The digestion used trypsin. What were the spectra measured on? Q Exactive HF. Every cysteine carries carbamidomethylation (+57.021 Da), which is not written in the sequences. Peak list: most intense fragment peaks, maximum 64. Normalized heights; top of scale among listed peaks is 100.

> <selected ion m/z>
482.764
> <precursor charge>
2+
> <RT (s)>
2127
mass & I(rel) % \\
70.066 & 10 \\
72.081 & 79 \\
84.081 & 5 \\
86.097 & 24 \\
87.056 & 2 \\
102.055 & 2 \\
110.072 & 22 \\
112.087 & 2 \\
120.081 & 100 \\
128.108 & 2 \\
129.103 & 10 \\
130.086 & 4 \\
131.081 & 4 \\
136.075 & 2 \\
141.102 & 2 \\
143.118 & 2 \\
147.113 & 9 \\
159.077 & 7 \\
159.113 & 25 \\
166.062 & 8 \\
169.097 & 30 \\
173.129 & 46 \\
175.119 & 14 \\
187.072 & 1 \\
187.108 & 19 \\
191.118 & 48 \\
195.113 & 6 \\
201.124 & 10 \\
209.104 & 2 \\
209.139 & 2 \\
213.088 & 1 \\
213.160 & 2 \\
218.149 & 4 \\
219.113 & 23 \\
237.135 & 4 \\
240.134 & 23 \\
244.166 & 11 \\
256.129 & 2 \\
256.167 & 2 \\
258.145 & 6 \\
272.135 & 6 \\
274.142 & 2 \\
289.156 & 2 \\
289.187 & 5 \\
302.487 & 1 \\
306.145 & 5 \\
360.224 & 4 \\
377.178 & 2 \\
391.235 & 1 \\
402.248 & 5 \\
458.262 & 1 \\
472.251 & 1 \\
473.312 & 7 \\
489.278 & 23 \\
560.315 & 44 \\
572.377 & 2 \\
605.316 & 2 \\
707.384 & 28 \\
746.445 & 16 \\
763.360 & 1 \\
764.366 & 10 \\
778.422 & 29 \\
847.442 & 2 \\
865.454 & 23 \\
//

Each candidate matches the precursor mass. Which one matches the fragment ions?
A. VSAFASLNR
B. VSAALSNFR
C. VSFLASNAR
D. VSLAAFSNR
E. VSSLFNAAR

A (VSAFASLNR). Tally of matched b and y ions: 9 for A, 6 for B, 4 for C, 4 for D and 5 for E.

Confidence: 0.99
Assignments: immonium V = 72.08; immonium L/I = 86.10; immonium N = 87.06; immonium R-NH3 = 112.09; immonium F = 120.08; int SA-CO = 131.08; int SA = 159.08; a2 = 159.11; b2-H2O = 169.10; int SL-CO = 173.13; y1 = 175.12; b2 = 187.11; int AF-CO = 191.12; int SL = 201.12; int AF = 219.11; b3-H2O = 240.13; b3 = 258.15; y2-NH3 = 272.14; int SAF = 306.15; y3 = 402.25; y4-NH3 = 472.25; y4 = 489.28; y5 = 560.32; y6 = 707.38; y7 = 778.42; y8-H2O = 847.44; y8 = 865.45